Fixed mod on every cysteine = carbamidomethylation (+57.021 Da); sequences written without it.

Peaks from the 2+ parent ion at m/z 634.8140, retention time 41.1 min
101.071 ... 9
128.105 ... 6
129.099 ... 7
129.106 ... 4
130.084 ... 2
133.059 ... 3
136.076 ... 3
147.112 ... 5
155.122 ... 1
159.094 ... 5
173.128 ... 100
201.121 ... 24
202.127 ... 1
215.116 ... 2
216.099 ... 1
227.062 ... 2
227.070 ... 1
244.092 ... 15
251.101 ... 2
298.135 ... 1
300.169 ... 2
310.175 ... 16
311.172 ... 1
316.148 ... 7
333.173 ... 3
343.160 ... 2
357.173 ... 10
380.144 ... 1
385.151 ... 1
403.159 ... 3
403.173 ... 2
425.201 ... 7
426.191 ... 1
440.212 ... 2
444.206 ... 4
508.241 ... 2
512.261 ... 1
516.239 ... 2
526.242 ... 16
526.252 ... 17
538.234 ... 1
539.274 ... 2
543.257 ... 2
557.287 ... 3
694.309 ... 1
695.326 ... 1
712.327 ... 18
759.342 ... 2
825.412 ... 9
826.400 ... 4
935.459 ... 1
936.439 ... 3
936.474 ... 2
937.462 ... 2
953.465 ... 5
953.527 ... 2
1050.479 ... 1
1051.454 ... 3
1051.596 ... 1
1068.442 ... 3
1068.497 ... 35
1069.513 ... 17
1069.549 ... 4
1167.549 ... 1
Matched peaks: 147.11 [y1 +K], 310.18 [y2 +Y], 425.20 [y3 +D], 526.25 [y4 +T], 712.33 [y5 +W], 825.41 [y6 +L], 953.47 [y7 +Q], 1068.50 [y8 +D], 1167.55 [y9 +V], 201.12 [b2 +TV], 316.15 [b3 +D], 444.21 [b4 +Q], 557.29 [b5 +L], 129.10 [y1-H2O], 130.08 [y1-NH3], 508.24 [y4-H2O], 694.31 [y5-H2O], 935.46 [y7-H2O], 936.44 [y7-NH3], 1050.48 [y8-H2O], 1051.45 [y8-NH3], 526.24 [y8-NH3++], 298.14 [b3-H2O], 426.19 [b4-H2O], 539.27 [b5-H2O], 826.40 [b7-H2O], 173.13 [a2], 216.10 [internal-DQ-CO], 244.09 [internal-DQ], 300.17 [internal-LW], 343.16 [internal-VDQ], 357.17 [internal-DQL], 380.14 [internal-TDY], 385.15 [internal-WTD-H2O], 403.16 [internal-WTD], 516.24 [internal-LWTD], 543.26 [internal-DQLW], 101.07 [Q immonium], 136.08 [Y immonium], 159.09 [W immonium], 202.13 [b2 13C], 1069.51 [y8 13C]
Best hit: TVDQLWTDYK
Confidence: secure, 99%
Lower-ranked matches: none
PTMs: none | Theoretical neutral mass: 1267.6085 Da | Matched intensity: 88%

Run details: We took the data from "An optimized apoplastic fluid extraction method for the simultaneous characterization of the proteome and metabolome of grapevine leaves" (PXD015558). Species sampled: Vitis vinifera. The study optimises a vacuum-infiltration-centrifugation method to extract apoplastic fluid from grapevine leaves for simultaneous proteome and metabolome profiling. Two cultivars, Trincadeira and Regent, were sampled from clonal plants. Proteins were fractionated by 1D gel and digested in-gel. Apoplastic fluid from vacuum-infiltrated leaves; proteins precipitated with ammonium acetate in methanol, separated by 1D gel into two fractions, in-gel trypsin digestion; nanoLC425 Eksigent coupled to a TripleTOF 6600, search against NCBI Vitis vinifera. Sample conditions: material: leaf apoplastic fluid; extract: apoplastic proteins, methanol/ammonium acetate precipitated, in-gel trypsin digest. Proteolytic enzyme: trypsin. Acquired on TripleTOF 6600.